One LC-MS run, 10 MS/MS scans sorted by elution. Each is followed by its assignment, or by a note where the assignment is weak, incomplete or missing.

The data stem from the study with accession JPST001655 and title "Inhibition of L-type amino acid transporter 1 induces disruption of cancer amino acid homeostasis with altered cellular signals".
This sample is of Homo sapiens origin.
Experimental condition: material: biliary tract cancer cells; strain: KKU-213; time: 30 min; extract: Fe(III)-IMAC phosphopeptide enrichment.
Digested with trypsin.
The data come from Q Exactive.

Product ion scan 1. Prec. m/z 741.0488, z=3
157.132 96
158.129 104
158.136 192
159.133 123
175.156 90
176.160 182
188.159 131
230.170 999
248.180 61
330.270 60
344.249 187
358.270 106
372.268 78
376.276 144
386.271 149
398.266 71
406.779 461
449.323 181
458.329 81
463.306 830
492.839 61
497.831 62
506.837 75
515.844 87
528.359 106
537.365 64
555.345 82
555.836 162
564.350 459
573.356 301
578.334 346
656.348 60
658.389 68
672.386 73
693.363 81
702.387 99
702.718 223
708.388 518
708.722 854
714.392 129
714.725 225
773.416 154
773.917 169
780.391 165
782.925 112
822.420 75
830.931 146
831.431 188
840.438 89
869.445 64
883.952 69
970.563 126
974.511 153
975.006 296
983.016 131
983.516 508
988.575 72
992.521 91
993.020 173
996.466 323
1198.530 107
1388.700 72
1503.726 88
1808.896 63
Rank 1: [TMT6plex]-RK[TMT6plex]S[Phospho]LSDSESDDSK[TMT6plex]
Confidence: probable, 95%
Molecular formula: C80[13C]12H157N21[15N]3O36P
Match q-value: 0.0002
Protein: Chromobox protein homolog 3 (CBX3, Q13185)
Residues: 91-103
Fragment ions:
- y1, 376.276
- y2, 463.306
- y3, 578.334
- y4, 693.363
- y5, 780.391
- y7, 996.466
- y9, 1198.530
- b1, 386.271
- b2^2+, 372.268
- y12-H3PO4^2+, 869.445
- b3-H3PO4^2+, 406.779
- b5-H3PO4^2+, 506.837
- b6-H3PO4^2+, 564.350
- b8-H3PO4^2+, 672.386
- b10-H3PO4^2+, 773.416
- b11-H3PO4^2+, 830.931
- a1, 358.270
- prec-H3PO4^3+, 708.388
- tag ion, 230.170
- prec-H3PO4^3+ iso1, 708.722
- b10-H3PO4^2+ iso1, 773.917
- b11-H3PO4^2+ iso1, 831.431

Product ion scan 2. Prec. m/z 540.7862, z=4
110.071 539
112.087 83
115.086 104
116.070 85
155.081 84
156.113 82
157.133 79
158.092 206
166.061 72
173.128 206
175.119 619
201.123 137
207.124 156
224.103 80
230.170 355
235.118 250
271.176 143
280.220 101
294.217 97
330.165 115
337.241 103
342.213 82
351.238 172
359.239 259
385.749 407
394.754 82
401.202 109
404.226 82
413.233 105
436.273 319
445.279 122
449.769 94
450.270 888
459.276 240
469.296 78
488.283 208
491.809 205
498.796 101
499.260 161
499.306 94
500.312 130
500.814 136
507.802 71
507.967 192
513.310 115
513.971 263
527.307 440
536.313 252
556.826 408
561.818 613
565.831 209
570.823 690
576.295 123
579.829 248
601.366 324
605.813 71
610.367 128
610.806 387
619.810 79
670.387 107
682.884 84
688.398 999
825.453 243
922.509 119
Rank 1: [TMT6plex]-K[TMT6plex]NS[Phospho]EPGSPHSLEALR
Confidence: probable, 95%
Molecular formula: C84[13C]8H153N24[15N]2O31P
Protein: Isoform 2 of Long-chain-fatty-acid--CoA ligase 5 (ACSL5, Q9ULC5-3)
Residues: 26-40
Fragment ions:
- y1, 175.119
- y3, 359.239
- y4, 488.283
- y5, 601.366
- y6, 688.398
- y7, 825.453
- y7^2+, 413.233
- y8, 922.509
- b1^2+, 294.217
- b2^2+, 351.238
- b4^2+, 499.260
- b6^2+, 576.295
- b7^2+, 619.810
- y1-NH3, 158.092
- y2-NH3, 271.176
- y3-NH3, 342.213
- y6-H2O, 670.387
- y7-H2O^2+, 404.226
- b3-H3PO4^2+, 385.749
- b4-H3PO4^2+, 450.270
- b5-H3PO4^2+, 498.796
- b6-H3PO4^2+, 527.307
- b7-H3PO4^2+, 570.823
- b7-H2O^2+, 610.806
- internal-PG, 155.081
- internal-SL-CO, 173.128
- internal-SL, 201.123
- internal-PH-CO, 207.124
- internal-PH, 235.118
- internal-SLE, 330.165
- internal-SLEA, 401.202
- immonium H, 110.071
- immonium R-NH3, 112.087
- tag ion, 230.170

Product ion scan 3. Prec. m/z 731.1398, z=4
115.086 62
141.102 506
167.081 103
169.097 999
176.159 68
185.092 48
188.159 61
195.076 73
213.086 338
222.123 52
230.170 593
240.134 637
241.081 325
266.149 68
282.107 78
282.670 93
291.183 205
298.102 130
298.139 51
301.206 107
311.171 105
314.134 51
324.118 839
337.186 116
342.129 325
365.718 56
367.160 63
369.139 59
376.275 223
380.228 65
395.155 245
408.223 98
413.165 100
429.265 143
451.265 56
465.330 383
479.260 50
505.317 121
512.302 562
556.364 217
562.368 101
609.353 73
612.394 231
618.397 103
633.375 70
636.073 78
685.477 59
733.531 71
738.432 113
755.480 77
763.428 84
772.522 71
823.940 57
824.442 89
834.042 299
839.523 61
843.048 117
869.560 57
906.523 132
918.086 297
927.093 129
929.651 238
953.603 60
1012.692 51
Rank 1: [Acetyl]-SET[Phospho]APAAPAAPAPAEK[TMT6plex]T[Phospho]PVK[TMT6plex]K[TMT6plex]
Confidence: possible, 50%
Next best: [Acetyl]-S[Phospho]ETAPAAPAAPAPAEK[TMT6plex]T[Phospho]PVK[TMT6plex]K[TMT6plex], possible, 45%
Localization is not certain.
Protein: Histone H1.4 (H1-4, P10412)
Residues: 2-22
Fragment ions (top candidate):
- y1, 376.275
- y2, 733.531
- y4, 929.651
- y4^2+, 465.330
- y5-H3PO4, 1012.692
- y6-H3PO4^2+, 685.477
- y9-H3PO4^2+, 834.042
- y10-H3PO4^2+, 869.560
- y11-H3PO4^2+, 918.086
- y12-H3PO4^2+, 953.603
- b2-H2O, 241.081
- b3-H3PO4, 342.129
- b4-H3PO4, 413.165
- internal-APA, 240.134
- internal-PAP, 266.149
- internal-PAE, 298.139
- internal-APAA, 311.171
- internal-PAAP, 337.186
- internal-PAAPA, 408.223
- internal-PAAPAA, 479.260
- tag ion, 230.170

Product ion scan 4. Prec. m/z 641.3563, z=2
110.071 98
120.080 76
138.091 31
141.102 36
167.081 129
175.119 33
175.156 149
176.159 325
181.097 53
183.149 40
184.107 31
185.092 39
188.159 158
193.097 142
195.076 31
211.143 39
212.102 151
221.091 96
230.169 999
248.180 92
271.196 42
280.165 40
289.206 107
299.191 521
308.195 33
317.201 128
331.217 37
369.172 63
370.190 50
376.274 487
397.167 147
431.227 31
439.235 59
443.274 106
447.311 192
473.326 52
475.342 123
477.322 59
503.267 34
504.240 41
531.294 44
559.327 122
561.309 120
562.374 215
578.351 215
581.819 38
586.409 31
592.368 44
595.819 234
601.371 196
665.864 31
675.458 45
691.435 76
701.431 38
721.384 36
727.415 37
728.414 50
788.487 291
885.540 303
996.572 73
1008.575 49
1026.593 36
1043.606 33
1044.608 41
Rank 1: [TMT6plex]-S[Phospho]PPLMAK[TMT6plex]
Confidence: confident, 99%
Molecular formula: C49[13C]8H99N10[15N]2O16PS
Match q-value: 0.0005
Protein: DENN domain-containing protein 4C (DENND4C, Q5VZ89)
Residues: 741-747
Fragment ions:
- y1, 376.274
- y2, 447.311
- y3, 578.351
- y4, 691.435
- y5, 788.487
- y6, 885.540
- y6^2+, 443.274
- b1, 397.167
- a1, 369.172
- prec-H3PO4^2+, 592.368
- internal-PPL, 308.195
- internal-PPLM, 439.235
- tag ion, 230.169

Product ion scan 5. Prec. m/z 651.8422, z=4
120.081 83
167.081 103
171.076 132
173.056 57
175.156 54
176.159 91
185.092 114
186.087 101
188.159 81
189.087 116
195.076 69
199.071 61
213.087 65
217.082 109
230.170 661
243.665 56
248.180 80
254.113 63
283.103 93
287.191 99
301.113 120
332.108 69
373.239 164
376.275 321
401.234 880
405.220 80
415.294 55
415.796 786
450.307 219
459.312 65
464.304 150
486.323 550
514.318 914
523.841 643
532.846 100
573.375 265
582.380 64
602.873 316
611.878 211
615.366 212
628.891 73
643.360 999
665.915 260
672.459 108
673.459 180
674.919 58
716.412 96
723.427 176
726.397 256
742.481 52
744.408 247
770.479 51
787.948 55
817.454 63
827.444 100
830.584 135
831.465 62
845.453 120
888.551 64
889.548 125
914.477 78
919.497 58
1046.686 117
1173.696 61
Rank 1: [TMT6plex]-GNIETTSEDGQVFS[Phospho]PK[TMT6plex]K[TMT6plex]
Confidence: confident, 99%
Molecular formula: C102[13C]12H186N24[15N]3O39P
Protein: Zinc finger CCCH domain-containing protein 13 (ZC3H13, Q5T200)
Residues: 980-996
Fragment ions:
- y1, 376.275
- y3, 830.584
- y3^2+, 415.796
- b1, 287.191
- b2, 401.234
- b3, 514.318
- b4, 643.360
- b5, 744.408
- b6, 845.453
- y4-H3PO4^2+, 450.307
- y5-H3PO4^2+, 523.841
- y6-H3PO4^2+, 573.375
- y8-H3PO4^2+, 665.915
- y9-H3PO4^2+, 723.427
- y10-H3PO4^2+, 787.948
- y11-H3PO4^2+, 831.465
- b5-H2O, 726.397
- b6-H2O, 827.444
- b7-H2O, 914.477
- a2, 373.239
- a3, 486.323
- a4, 615.366
- a5, 716.412
- internal-TS-H2O, 171.076
- internal-DG, 173.056
- internal-GQ, 186.087
- internal-TS, 189.087
- internal-SE-H2O, 199.071
- internal-SE, 217.082
- internal-DGQ, 301.113
- internal-SED, 332.108
- immonium F, 120.081
- tag ion, 230.170

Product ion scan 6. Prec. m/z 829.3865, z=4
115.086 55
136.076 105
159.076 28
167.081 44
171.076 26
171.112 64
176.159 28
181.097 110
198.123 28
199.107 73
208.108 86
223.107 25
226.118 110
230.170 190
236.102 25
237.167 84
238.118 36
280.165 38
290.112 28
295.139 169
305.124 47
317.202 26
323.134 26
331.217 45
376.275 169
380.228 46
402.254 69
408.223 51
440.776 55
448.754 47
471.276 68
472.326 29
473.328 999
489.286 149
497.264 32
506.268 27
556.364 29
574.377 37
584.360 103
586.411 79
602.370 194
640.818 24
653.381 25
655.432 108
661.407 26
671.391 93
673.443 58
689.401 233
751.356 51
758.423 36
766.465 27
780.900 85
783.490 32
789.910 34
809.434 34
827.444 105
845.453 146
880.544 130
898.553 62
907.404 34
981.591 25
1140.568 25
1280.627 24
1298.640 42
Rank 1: [TMT6plex]-TASISSS[Phospho]PSEGTPTVGSYGC[Carbamidomethyl]T[Phospho]PQSLPK[TMT6plex]
Confidence: unlikely, 20%
Next best: [TMT6plex]-TASISSS[Phospho]PSEGTPTVGSYGC[Carbamidomethyl]TPQS[Phospho]LPK[TMT6plex], unlikely, 15%; [TMT6plex]-TASISSS[Phospho]PSEGT[Phospho]PTVGSYGC[Carbamidomethyl]TPQSLPK[TMT6plex], unlikely, 10%; [TMT6plex]-TASISS[Phospho]SPSEGTPTVGSYGC[Carbamidomethyl]T[Phospho]PQSLPK[TMT6plex], unlikely, 5%
Localization is not certain.
Fragment ions (top candidate):
- y1, 376.275
- y2, 473.328
- y2^2+, 237.167
- y3, 586.411
- y4, 673.443
- y6, 898.553
- b1, 331.217
- b2, 402.254
- b3, 489.286
- b4, 602.370
- b5, 689.401
- y4-H2O, 655.432
- y5-H2O, 783.490
- y6-H2O, 880.544
- y6-H2O^2+, 440.776
- y7-H3PO4, 981.591
- b3-H2O, 471.276
- b4-H2O, 584.360
- b5-H2O, 671.391
- b6-H2O, 758.423
- b7-H3PO4, 845.453
- a4, 574.377
- a5, 661.407
- internal-AS, 159.076
- internal-TP-CO, 171.112
- internal-TP-H2O, 181.097
- internal-PQ-CO, 198.123
- internal-TP, 199.107
- internal-PQ, 226.118
- immonium Y, 136.076
- tag ion, 230.170

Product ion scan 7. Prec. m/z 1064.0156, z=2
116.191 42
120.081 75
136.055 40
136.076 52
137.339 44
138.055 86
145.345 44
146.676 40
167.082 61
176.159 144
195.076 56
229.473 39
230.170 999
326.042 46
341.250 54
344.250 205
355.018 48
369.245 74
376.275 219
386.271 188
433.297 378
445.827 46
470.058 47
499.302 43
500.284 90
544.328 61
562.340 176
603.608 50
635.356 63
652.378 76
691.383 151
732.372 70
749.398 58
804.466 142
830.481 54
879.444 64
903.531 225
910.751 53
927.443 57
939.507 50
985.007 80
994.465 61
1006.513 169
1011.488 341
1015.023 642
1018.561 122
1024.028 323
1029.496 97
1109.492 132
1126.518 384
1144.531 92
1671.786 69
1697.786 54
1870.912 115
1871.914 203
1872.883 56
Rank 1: [TMT6plex]-RMYS[Phospho]FDDVLEEGK[TMT6plex]
Confidence: confident, 99%
Molecular formula: C85[13C]8H146N19[15N]2O31PS
Protein: LIM domain only protein 7 (LMO7, Q8WWI1)
Residues: 802-814
Fragment ions:
- y1, 376.275
- y2, 433.297
- y3, 562.340
- y4, 691.383
- y5, 804.466
- y6, 903.531
- y7, 1018.561
- b1, 386.271
- y3-H2O, 544.328
- b2-H2O, 499.302
- b2-NH3, 500.284
- b4-H3PO4, 749.398
- b6-H3PO4, 1011.488
- b7-H3PO4, 1126.518
- a3, 652.378
- prec-H3PO4^2+, 1015.023
- immonium F, 120.081
- immonium Y, 136.076
- tag ion, 230.170

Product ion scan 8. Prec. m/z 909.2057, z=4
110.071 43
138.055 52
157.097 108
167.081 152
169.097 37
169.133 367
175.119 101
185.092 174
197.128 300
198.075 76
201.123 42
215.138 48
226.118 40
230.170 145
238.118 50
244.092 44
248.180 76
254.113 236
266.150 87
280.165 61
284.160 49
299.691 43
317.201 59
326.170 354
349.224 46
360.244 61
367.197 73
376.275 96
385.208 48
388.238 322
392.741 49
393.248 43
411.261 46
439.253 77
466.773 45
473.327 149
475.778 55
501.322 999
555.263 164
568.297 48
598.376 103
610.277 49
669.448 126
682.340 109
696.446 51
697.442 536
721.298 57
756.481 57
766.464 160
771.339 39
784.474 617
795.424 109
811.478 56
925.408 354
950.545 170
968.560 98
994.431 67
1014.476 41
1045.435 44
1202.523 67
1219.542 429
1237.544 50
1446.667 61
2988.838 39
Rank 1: [TMT6plex]-SALPVSPSISSAPVPVEIENLPQS[Phospho]PGTDQHDR
Confidence: probable, 90%
Molecular formula: C151[13C]4H251N41[15N]O56P
Protein: Band 4.1-like protein 5 (EPB41L5, Q9HCM4)
Residues: 413-444
Fragment ions:
- y1, 175.119
- y4, 555.263
- y6, 771.339
- y8, 925.408
- b1, 317.201
- b2, 388.238
- b3, 501.322
- b4, 598.376
- b5, 697.442
- b6, 784.474
- b8, 968.560
- y9-H3PO4, 994.431
- y11-H3PO4, 1219.542
- y11-H3PO4^2+, 610.277
- y13-H3PO4, 1446.667
- b6-H2O, 766.464
- b8-H2O, 950.545
- a2, 360.244
- a3, 473.327
- a5, 669.448
- a6, 756.481
- internal-SP-CO, 157.097
- internal-SP-H2O, 167.081
- internal-AP, 169.097
- internal-PV-CO, 169.133
- internal-SP, 185.092
- internal-PV, 197.128
- internal-SI, 201.123
- internal-PQ, 226.118
- internal-EN, 244.092
- internal-PVS-H2O, 266.150
- internal-PVS, 284.160
- internal-PVE, 326.170
- internal-SPSI, 385.208
- internal-PVPV, 393.248
- internal-PVEI, 439.253
- internal-PVEIE, 568.297
- internal-PVEIEN, 682.340
- immonium H, 110.071
- tag ion, 230.170

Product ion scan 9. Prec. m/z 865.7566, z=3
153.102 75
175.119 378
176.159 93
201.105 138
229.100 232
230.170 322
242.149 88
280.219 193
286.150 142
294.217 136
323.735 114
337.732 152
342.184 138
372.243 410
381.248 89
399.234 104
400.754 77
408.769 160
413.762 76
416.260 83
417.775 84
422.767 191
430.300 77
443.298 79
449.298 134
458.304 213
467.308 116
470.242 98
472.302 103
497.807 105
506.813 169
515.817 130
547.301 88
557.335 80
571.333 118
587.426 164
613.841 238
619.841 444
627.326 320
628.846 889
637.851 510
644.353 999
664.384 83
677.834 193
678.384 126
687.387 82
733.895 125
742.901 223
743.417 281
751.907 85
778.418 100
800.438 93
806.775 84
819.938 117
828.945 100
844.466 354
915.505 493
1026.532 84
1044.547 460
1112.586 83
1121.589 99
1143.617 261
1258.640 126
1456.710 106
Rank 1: [TMT6plex]-K[TMT6plex]SS[Phospho]TVS[Phospho]EDVEATVPMLQR
Confidence: likely, 70%
Next best: [TMT6plex]-K[TMT6plex]SST[Phospho]VS[Phospho]EDVEATVPMLQR, unlikely, 25%
Localization is not certain.
Protein: Volume-regulated anion channel subunit LRRC8A (LRRC8A, Q8IWT6)
Residues: 197-214
Fragment ions (top candidate):
- y1, 175.119
- y3, 416.260
- y4, 547.301
- y5, 644.353
- y6, 743.417
- y7, 844.466
- y8, 915.505
- y9, 1044.547
- y10, 1143.617
- y11, 1258.640
- b1, 587.426
- b1^2+, 294.217
- b2^2+, 337.732
- y2-NH3, 286.150
- y3-NH3, 399.234
- y5-NH3, 627.326
- y9-H2O, 1026.532
- y13-H3PO4, 1456.710
- b3-H3PO4^2+, 372.243
- b4-H3PO4^2+, 422.767
- b5-H3PO4^2+, 472.302
- b8-H3PO4^2+, 677.834
- internal-PM-CO, 201.105
- internal-PM, 229.100
- internal-LQ, 242.149
- internal-PML, 342.184
- internal-PMLQ, 470.242
- tag ion, 230.170

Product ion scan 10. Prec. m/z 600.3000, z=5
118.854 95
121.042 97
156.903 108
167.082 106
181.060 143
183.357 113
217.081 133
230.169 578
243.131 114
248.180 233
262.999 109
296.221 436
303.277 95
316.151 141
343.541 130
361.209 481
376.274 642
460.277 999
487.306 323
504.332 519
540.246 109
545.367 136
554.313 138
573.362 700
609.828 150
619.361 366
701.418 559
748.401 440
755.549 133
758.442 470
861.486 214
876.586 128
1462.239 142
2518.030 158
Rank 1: [TMT6plex]-MVIQGPSS[Phospho]PQGEAMVTDVLEDQK[TMT6plex]
Confidence: likely, 70%
Next best: [TMT6plex]-MVIQGPS[Phospho]SPQGEAMVTDVLEDQK[TMT6plex], unlikely, 15%
Localization is not certain.
Protein: TP53-binding protein 1 (TP53BP1, Q12888)
Residues: 1107-1129
Fragment ions (top candidate):
- y1, 376.274
- y2, 504.332
- y3, 619.361
- y4, 748.401
- y5, 861.486
- b1, 361.209
- b2, 460.277
- b3, 573.362
- b4, 701.418
- b5, 758.442
- y2-NH3, 487.306
- a3, 545.367
- internal-TD, 217.081
- internal-LE, 243.131
- internal-VTD, 316.151
- tag ion, 230.169